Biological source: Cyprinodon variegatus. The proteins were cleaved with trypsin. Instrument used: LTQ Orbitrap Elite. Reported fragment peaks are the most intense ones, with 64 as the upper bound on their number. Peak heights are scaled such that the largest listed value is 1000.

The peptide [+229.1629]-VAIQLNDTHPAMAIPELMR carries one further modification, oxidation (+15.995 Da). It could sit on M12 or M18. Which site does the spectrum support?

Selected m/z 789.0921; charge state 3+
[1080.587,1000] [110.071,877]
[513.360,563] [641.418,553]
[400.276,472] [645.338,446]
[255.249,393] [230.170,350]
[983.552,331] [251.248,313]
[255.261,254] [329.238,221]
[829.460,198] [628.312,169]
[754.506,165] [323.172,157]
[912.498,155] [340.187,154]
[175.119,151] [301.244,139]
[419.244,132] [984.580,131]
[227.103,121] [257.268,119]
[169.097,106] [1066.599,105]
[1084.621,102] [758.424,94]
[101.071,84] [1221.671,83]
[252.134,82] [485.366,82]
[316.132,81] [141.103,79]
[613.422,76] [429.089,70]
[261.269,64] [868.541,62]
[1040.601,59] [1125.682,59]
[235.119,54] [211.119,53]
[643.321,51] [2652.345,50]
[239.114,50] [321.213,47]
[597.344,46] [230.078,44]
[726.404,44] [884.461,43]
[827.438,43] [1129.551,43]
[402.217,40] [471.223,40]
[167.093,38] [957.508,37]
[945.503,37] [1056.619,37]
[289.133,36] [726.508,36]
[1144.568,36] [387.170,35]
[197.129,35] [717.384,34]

The signal assigned to y5++ at 323.172, y5 at 645.338 and y7 at 829.460 is compatible with M12 and not with M18. The peptide is [+229.1629]-VAIQLNDTHPAM[+15.9949]AIPELMR, with the modification on M12.

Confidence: near certain
Fragment annotation:
ion	m/z
y1	175.12
y3	419.24
y5	645.34
y5++	323.17
y6	758.42
y7	829.46
b1	329.24
b2	400.28
b3	513.36
b4	641.42
b5	754.51
b6	868.54
b8	1084.62
b9	1221.67
y2-NH3	289.13
y3-NH3	402.22
y5-NH3	628.31
y8-CH4SO	912.50
y10-CH4SO	1080.59
b8-H2O	1066.60
a1	301.24
a3	485.37
a4	613.42
a5	726.51
a8	1056.62
internal-PA-CO	141.10
internal-PA	169.10
internal-TH-CO	211.12
internal-PE	227.10
internal-ND	230.08
internal-HP	235.12
internal-TH	239.11
internal-PAM[+15.9949]	316.13
internal-IPE	340.19
internal-PAM[+15.9949]A	387.17
internal-QLND	471.22
imm Q	101.07
imm H	110.07
intact tag	230.17